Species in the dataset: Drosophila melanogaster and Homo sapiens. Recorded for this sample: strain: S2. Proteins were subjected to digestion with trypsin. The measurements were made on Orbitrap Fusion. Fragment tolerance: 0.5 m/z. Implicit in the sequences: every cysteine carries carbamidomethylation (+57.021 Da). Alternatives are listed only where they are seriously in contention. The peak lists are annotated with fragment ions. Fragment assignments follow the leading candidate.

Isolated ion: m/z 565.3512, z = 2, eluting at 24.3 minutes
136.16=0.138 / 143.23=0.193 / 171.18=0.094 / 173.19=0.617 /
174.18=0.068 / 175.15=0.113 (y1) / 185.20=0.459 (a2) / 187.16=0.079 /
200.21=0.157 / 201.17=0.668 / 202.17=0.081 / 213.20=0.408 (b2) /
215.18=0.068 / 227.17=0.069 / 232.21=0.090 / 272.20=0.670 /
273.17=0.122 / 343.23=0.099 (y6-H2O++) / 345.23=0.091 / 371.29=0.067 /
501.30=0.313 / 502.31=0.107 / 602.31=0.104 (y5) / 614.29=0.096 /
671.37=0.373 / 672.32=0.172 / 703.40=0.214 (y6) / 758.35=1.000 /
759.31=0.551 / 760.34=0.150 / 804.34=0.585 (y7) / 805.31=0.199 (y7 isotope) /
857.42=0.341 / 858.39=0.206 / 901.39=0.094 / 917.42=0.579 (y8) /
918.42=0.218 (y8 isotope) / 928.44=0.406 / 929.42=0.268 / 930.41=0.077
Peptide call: VLITTNILSR, 0.99
Mods: none
Elemental formula: C50H92N14O15
Matched intensity: 29%
Bonds covered: 5 of 9